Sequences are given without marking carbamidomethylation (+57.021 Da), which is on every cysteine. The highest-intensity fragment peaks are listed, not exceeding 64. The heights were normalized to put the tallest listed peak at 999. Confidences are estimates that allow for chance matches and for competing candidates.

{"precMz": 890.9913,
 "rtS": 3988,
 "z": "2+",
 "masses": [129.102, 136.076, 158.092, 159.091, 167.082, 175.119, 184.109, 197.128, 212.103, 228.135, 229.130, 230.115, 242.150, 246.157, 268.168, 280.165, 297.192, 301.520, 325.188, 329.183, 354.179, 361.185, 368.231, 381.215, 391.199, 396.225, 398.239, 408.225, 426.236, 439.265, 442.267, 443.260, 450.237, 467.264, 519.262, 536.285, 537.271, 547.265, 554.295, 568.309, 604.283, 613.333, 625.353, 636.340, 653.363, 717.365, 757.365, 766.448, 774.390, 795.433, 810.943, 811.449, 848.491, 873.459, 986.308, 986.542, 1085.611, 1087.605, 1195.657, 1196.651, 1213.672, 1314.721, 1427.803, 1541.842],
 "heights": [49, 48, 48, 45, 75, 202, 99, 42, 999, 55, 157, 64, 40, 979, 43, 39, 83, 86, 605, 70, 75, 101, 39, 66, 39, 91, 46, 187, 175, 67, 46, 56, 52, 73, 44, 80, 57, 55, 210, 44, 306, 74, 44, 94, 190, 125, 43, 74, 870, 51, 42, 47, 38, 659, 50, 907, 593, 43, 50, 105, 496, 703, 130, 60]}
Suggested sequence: AAPNLTQVLVGLGWDAR [confident, 99%]
Modifications: none
Formula: C80H129N23O23
Theoretical neutral mass: 1779.9632 Da
Explained intensity: 86%
Bonds covered: 14 of 16
Protein match: TerD family protein (OGH68_10695, A0ABY6I595)
Protein positions: 16-32
Taxon: Streptomyces peucetius
Peak annotations: 158.09 y1-NH3, 159.09 immonium W, 175.12 y1, 184.11 int. PN-CO, 212.10 int. PN, 228.14 int. NL, 229.13 y2-NH3, 230.12 int. TQ, 246.16 y2, 325.19 int. PNL, 329.18 int. NLT, 354.18 b4, 361.19 y3, 396.23 int. APNL, 426.24 int. PNLT, 439.27 a5, 442.27 int. LTQV, 450.24 b5-NH3, 467.26 b5, 547.27 y4, 554.30 int. PNLTQ, 568.31 b6, 604.28 y5, 653.36 int. PNLTQV, 717.37 y6, 757.37 y7-NH3, 774.39 y7, 795.43 b8, 810.94 y15-H2O(2+), 811.45 y15-NH3(2+), 873.46 y8, 986.54 y9, 1085.61 y10, 1195.66 y11-H2O, 1196.65 y11-NH3, 1213.67 y11, 1314.72 y12, 1427.80 y13, 1541.84 y14

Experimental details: Sample from Streptomyces peucetius subsp. caesius. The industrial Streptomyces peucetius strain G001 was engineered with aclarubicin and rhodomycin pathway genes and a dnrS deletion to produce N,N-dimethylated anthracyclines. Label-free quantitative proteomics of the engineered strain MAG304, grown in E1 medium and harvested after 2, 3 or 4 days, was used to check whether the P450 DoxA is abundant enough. Proteins were proteolysed with trypsin. Instrument = Q Exactive HF; fragmentation = HCD.